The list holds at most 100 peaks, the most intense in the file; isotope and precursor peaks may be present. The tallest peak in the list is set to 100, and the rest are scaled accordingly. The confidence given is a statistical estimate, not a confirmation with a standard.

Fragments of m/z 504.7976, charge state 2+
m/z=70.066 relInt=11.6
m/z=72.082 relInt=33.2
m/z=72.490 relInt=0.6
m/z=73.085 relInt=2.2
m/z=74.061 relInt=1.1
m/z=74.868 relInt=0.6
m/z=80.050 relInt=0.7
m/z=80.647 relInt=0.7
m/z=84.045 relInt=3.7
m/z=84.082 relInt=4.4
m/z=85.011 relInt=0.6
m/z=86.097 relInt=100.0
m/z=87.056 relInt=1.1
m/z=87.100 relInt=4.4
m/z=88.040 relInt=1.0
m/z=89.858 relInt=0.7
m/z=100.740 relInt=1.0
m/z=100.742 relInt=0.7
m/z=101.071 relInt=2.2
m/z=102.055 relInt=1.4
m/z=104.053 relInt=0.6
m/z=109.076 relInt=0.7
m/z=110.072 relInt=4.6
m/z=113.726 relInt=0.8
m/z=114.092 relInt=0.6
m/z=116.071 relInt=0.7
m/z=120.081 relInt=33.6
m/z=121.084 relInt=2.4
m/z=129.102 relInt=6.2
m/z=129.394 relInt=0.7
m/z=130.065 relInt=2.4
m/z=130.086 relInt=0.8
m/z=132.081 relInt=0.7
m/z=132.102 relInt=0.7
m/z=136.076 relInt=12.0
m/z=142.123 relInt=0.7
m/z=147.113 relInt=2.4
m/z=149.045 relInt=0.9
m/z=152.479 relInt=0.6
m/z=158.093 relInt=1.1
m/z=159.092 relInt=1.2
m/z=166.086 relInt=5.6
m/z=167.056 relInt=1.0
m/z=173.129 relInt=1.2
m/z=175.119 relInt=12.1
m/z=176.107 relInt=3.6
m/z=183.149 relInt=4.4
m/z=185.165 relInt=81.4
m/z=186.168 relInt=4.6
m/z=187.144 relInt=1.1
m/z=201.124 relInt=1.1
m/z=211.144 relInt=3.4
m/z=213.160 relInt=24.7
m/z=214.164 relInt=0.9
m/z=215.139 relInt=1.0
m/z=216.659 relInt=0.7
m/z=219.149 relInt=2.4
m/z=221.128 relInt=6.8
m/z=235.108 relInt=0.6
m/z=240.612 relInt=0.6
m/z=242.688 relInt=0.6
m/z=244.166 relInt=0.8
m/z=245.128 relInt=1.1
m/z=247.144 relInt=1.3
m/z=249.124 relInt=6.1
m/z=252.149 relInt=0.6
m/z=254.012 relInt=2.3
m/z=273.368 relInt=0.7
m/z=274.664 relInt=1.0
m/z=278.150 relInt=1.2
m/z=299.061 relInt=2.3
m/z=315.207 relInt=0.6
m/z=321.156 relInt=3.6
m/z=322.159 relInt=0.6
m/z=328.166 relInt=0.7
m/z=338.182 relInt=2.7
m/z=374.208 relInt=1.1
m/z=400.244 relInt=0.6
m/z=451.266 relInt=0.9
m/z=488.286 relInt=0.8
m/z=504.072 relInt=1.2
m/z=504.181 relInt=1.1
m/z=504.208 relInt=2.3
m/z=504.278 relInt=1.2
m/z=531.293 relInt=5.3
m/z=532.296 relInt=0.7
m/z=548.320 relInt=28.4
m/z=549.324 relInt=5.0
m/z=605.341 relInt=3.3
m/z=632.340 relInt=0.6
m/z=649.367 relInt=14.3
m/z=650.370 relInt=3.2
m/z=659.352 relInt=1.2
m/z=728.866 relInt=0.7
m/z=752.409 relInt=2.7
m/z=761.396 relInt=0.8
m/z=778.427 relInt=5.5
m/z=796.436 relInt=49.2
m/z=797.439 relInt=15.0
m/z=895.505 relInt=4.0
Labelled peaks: 175.119 = y1 +R, 338.182 = y2 +Y, 451.266 = y3 +I, 548.320 = y4 +P, 274.664 = y4^2, 649.367 = y5 +T, 796.436 = y6 +F, 895.505 = y7 +V, 213.160 = b2 +LV, 158.093 = y1-NH3, 321.156 = y2-NH3, 531.293 = y4-NH3, 632.340 = y5-NH3, 778.427 = y6-H2O, 185.165 = a2, 183.149 = PI-CO internal, 211.144 = PI internal, 219.149 = VF-CO internal, 221.128 = FT-CO internal, 247.144 = VF internal, 249.124 = FT internal, 374.208 = PIY internal, 70.066 = imm. P, 72.082 = imm. V, 74.061 = imm. T, 86.097 = imm. L/I, 120.081 = imm. F, 136.076 = imm. Y, 73.085 = imm. V isotope, 87.100 = imm. L/I isotope, 121.084 = imm. F isotope, 186.168 = a2 isotope, 214.164 = b2 isotope, 322.159 = y2-NH3 isotope, 532.296 = y4-NH3 isotope, 549.324 = y4 isotope, 650.370 = y5 isotope, 797.439 = y6 isotope
Suggested sequence: LVFTPIYR
Confidence: firm, 99%
Modified residues: none | Calculated mass: 1007.5804 Da | Explained intensity: 85% | Backbone bonds with an ion: 7 of 7 | Neutral mass: 1007.581 Da | Order not fixed by the main ion series: none

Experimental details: For digestion, trypsin was used. Which instrument? Q Exactive.